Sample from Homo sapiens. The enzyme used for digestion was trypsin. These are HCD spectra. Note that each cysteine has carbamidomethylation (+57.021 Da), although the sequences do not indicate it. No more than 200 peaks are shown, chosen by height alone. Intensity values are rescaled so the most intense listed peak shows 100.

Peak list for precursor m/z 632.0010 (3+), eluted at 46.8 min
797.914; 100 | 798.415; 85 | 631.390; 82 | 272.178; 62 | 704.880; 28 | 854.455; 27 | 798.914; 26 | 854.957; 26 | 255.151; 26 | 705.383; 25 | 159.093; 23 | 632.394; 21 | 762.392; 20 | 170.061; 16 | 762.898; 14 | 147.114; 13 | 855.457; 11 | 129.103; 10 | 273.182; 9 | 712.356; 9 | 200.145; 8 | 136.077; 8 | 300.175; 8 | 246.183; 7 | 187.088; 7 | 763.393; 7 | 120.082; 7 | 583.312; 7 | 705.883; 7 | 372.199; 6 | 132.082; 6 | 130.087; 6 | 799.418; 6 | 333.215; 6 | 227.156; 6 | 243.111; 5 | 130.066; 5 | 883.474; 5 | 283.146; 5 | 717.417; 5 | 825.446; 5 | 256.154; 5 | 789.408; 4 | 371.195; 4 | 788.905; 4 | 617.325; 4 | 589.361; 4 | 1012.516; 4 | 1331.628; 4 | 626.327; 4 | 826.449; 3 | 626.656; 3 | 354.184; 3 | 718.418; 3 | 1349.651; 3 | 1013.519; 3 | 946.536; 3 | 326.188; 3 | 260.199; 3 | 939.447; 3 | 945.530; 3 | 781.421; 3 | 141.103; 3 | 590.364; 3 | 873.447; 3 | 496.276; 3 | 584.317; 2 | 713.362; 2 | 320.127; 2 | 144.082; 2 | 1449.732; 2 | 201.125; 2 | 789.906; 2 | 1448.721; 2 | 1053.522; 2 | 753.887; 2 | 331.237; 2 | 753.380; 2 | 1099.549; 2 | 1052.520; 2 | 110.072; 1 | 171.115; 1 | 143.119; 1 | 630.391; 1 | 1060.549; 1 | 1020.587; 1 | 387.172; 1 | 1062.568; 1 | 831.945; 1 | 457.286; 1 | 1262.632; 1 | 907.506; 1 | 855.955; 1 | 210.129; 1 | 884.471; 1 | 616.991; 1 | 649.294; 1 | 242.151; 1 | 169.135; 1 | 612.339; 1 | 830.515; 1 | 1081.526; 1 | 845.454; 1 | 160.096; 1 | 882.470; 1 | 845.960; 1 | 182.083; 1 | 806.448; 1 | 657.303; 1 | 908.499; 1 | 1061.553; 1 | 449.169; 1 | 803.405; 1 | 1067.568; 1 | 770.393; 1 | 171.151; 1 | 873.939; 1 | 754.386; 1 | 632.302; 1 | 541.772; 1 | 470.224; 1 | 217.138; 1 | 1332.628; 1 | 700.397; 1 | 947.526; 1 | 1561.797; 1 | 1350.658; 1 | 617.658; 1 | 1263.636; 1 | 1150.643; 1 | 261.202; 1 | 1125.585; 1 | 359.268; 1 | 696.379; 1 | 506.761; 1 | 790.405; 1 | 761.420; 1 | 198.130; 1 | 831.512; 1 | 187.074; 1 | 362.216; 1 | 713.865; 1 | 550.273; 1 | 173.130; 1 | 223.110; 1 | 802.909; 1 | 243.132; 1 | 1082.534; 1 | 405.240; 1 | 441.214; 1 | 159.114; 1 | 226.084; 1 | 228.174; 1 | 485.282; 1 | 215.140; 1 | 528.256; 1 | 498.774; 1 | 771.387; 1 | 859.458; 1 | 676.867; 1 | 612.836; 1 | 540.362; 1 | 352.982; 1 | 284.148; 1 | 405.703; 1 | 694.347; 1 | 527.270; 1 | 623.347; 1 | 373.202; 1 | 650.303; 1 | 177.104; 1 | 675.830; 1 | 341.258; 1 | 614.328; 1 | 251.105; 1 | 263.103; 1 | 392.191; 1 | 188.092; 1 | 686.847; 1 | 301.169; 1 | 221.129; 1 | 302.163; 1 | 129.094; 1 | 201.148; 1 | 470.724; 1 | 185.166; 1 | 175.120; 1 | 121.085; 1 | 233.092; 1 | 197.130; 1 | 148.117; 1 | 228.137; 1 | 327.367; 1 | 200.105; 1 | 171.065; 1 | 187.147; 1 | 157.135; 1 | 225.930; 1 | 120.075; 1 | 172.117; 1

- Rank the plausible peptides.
  WIADGQRELIESYSVK [almost certain]

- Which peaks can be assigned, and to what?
  797.914 → y14(2+)
798.415 → y14(2+) isotope
272.178 → a2
704.880 → y12(2+)
854.455 → y15(2+)
798.914 → y14(2+) 2nd isotope
854.957 → y15(2+) isotope
705.383 → y12(2+) isotope
159.093 → Imm-W
762.392 → y13(2+)
762.898 → y13(2+) isotope
147.114 → y1
855.457 → y15(2+) 2nd isotope
129.103 → y1-H2O
273.182 → a2 isotope
712.356 → y6
136.077 → Imm-Y
300.175 → b2
246.183 → y2
763.393 → y13(2+) 2nd isotope
583.312 → y5
705.883 → y12(2+) 2nd isotope
130.087 → y1-NH3
799.418 → y14(2+) 3rd isotope
333.215 → y3
825.446 → y7
789.408 → y14-H2O(2+) isotope
788.905 → y14-H2O(2+)
626.327 → precursor-NH3(3+)
826.449 → y7 isotope
626.656 → precursor-NH3(3+) isotope
496.276 → y4
584.317 → y5 isotope
713.362 → y6 isotope
789.906 → y14-H2O(2+) 2nd isotope
1053.522 → b9-NH3 isotope
753.887 → y13-NH3(2+)
1052.520 → b9-NH3
855.955 → y15(2+) 3rd isotope
612.339 → y10(2+)
845.454 → y15-H2O(2+)
160.096 → Imm-W isotope
845.960 → y15-H2O(2+) isotope
1067.568 → y9
754.386 → y13-NH3(2+) isotope
470.224 → b8-NH3(2+)
790.405 → y14-H2O(2+) 3rd isotope
187.074 → int(AD)
223.110 → int(SY-CO)
612.836 → y10(2+) isotope
405.703 → b7-NH3(2+)
694.347 → y6-H2O
251.105 → int(SY)
470.724 → b8-NH3(2+) isotope
233.092 → int(SY-H2O)
148.117 → y1 isotope
Apparently also in the isolation window: KVLAQNSGFDLQETLVK [z=3] - b2 228.174, b3 341.258, y3 359.268, y5 589.361, y6 717.417, y8 945.530, b10 1060.549